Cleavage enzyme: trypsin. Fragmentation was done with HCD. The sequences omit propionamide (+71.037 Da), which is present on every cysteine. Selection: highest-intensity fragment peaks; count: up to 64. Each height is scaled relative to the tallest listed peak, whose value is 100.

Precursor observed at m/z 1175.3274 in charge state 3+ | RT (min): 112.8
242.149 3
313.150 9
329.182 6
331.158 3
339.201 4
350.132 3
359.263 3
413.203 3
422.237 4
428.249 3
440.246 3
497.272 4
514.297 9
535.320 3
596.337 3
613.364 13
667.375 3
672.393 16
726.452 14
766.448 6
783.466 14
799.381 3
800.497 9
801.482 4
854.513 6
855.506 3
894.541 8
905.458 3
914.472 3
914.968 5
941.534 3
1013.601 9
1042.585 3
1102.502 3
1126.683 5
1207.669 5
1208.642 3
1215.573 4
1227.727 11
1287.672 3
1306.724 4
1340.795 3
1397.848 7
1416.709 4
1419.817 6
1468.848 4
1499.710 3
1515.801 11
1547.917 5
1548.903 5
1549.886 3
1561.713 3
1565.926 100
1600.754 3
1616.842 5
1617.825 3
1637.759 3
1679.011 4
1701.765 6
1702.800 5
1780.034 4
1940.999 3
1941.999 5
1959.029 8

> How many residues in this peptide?
Residue count: 34.

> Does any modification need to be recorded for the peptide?
Nope.

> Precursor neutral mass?
3522.960 Da, calculated as (m/z − 1.00728) × 3.

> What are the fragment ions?
242.149,IQ internal
313.150,TQT-H2O internal
329.182,TNI internal
331.158,TQT internal
339.201,IPAG internal
359.263,y3
413.203,PTDV internal
428.249,TNIV internal
440.246,QTIP internal
497.272,b5-NH3
514.297,b5
596.337,b6-NH3
613.364,b6
672.393,y6
726.452,b7
783.466,y15²⁺
800.497,y7
854.513,b8
914.472,b18-H2O²⁺
914.968,b18-NH3²⁺
941.534,b9
1013.601,y9
1042.585,b10
1126.683,y10
1227.727,y11
1287.672,b13
1340.795,y12
1397.848,y13
1416.709,b14
1468.848,y14
1515.801,b15
1547.917,y15-H2O
1548.903,y15-NH3
1565.926,y15
1616.842,b16
1679.011,y16
1780.034,y17
1940.999,b19-H2O
1941.999,b19-NH3
1959.029,b19

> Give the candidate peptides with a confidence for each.
GKTNIVIQSTSGTEVTQTIPAGLTINVKPTDVIK
Est. probability: 0.99

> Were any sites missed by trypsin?
1, after K2.

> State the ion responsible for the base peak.
Peak at m/z 1565.926, assigned y15: the last 15 residues (PAGLTINVKPTDVIK), charge 1+.

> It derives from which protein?
Cytochrome f (petA, R9ZVG4, Phaeocystis globosa), residues 217 to 250.

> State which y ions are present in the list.
y3, y6, y7, y9, y10, y11, y12, y13, y14, y15, y16 and y17.